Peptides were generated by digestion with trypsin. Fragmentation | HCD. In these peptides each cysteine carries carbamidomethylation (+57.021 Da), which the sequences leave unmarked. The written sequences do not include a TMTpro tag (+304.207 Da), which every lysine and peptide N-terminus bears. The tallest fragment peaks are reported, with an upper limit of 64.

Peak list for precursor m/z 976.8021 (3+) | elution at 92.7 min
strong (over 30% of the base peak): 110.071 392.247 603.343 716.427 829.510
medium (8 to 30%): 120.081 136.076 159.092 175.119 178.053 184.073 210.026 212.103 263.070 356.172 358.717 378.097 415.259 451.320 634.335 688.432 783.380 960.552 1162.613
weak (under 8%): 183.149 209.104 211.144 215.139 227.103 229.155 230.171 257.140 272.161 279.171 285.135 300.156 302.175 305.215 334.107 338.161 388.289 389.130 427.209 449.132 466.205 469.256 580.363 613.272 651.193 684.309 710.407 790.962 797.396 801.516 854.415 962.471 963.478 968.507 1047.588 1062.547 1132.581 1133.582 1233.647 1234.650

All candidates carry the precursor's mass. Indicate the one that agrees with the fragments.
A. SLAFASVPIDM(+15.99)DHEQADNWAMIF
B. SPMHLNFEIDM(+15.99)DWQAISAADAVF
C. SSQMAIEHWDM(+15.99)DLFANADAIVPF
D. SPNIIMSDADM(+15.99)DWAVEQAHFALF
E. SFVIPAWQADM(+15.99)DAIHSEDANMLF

Answer: D, SPNIIMSDADM(+15.99)DWAVEQAHFALF. How many b and y ions match? 2 for A, 1 for B, 1 for C, 12 for D and 2 for E.

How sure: high, 90%
Lower-ranked matches: SPNIIMSDADMDW(+15.99)AVEQAHFALF [very low, 10%]
Peak identities, assuming the first:
716.427 b(4)
603.343 b(3)
829.510 b(5)
392.247 b(1)
110.071 imm. H
688.432 a(4)
120.081 imm. F
159.092 imm. W
960.552 b(6)
263.070 internal DM(+15.99)
378.097 internal DM(+15.99)D
1162.613 b(8)
356.172 internal AHF
634.335 y(5)
212.103 internal PN
305.215 tag ion
285.135 internal HF
334.107 internal MSD
466.205 internal EQAH
1234.650 b(9) M+1
209.104 internal AH
963.478 y(8) M+1
279.171 y(2)
1133.582 y(10) M+1
1132.581 y(10)
449.132 internal DADM(+15.99)
962.471 y(8)
427.209 internal AHFA
1047.588 b(7)
469.256 internal HFAL
389.130 internal SDAD
257.140 internal HF-CO
1233.647 b(9)
801.516 a(5)
300.156 internal AVE